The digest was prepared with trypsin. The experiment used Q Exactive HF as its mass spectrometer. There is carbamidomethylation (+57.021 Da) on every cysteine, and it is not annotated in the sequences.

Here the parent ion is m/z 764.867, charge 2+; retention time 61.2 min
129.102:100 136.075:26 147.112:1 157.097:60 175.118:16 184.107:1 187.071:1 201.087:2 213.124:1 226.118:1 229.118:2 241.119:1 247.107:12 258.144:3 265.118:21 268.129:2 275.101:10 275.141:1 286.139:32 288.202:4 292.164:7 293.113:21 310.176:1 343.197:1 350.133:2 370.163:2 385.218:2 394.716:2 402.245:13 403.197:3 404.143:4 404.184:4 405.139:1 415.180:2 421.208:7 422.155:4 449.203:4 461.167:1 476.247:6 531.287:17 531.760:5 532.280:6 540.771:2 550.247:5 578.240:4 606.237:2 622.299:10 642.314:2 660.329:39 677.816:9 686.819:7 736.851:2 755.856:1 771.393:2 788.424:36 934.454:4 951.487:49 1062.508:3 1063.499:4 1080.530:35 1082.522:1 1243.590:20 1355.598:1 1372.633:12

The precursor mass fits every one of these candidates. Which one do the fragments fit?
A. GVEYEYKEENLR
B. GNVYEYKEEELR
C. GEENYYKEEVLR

GVEYEYKEENLR, candidate A.

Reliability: high
Fragment matches: 175.118 (y1), 288.202 (y2), 402.245 (y3), 531.287 (y4), 660.329 (y5), 788.424 (y6), 394.716 (y6^2), 951.487 (y7), 476.247 (y7^2), 1080.530 (y8), 540.771 (y8^2), 1243.590 (y9), 622.299 (y9^2), 1372.633 (y10), 686.819 (y10^2), 157.097 (b2), 286.139 (b3), 449.203 (b4), 578.240 (b5), 677.816 (b11^2), 385.218 (y3-17), 642.314 (y5-18), 771.393 (y6-17), 934.454 (y7-17), 1063.499 (y8-17), 531.760 (y8-18^2), 1355.598 (y10-17), 268.129 (b3-18), 129.102 (a2), 258.144 (a3), 421.208 (a4), 550.247 (a5), 755.856 (p-18^2), 229.118 (internal VE), 265.118 (internal EY-28), 275.101 (internal EY-18), 292.164 (internal YK), 293.113 (internal EY), 404.143 (internal EYE-18), 422.155 (internal EYE), 136.075 (immonium Y)